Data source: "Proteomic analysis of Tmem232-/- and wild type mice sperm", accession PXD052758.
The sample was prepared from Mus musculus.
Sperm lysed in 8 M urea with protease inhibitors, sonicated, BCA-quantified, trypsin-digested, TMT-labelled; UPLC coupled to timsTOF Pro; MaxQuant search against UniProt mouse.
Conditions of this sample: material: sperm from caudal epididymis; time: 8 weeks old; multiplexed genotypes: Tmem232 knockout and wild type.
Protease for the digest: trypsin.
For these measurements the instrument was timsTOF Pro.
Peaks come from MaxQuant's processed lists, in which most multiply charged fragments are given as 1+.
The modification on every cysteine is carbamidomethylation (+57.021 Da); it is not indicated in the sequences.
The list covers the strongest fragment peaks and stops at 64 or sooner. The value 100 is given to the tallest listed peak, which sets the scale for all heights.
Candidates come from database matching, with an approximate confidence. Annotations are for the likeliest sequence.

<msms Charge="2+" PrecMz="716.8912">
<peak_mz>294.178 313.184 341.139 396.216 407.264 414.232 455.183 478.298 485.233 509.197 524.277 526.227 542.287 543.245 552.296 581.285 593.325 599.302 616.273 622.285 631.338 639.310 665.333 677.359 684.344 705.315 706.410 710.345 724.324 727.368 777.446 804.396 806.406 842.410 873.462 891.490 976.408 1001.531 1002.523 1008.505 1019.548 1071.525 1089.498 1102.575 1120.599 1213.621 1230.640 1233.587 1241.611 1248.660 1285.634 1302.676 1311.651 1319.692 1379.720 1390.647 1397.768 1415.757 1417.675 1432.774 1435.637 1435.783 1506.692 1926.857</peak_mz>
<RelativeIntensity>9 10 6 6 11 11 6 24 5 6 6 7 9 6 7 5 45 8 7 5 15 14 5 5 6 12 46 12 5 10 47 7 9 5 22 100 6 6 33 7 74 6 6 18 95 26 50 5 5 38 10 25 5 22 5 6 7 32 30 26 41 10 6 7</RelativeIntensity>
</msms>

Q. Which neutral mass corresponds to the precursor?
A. 1431.768 Da, the result of (m/z minus 1.00728) times 2.

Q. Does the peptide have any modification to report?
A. Modifications to report: none.

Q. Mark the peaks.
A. 294.178 (y2), 407.264 (y3), 478.298 (y4), 593.325 (y5), 706.410 (y6), 777.446 (y7), 891.490 (y8), 1019.548 (y9), 1120.599 (y10), 1248.660 (y11), 1319.692 (y12), 313.184 (b3), 414.232 (b4), 542.287 (b5), 727.368 (b7), 1001.531 (y9-H2O), 1002.523 (y9-NH3), 1102.575 (y10-H2O), 1230.640 (y11-H2O), 1302.676 (y12-NH3), 396.216 (b4-H2O), 524.277 (b5-H2O), 639.310 (b6-NH3), 710.345 (b7-NH3), 1008.505 (b10-H2O), 1432.774 (precursor)

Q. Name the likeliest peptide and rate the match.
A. LAQTQNALDALFK, very high, 99%

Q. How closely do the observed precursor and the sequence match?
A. Theory gives m/z 716.8934; the error is then -3.0 ppm.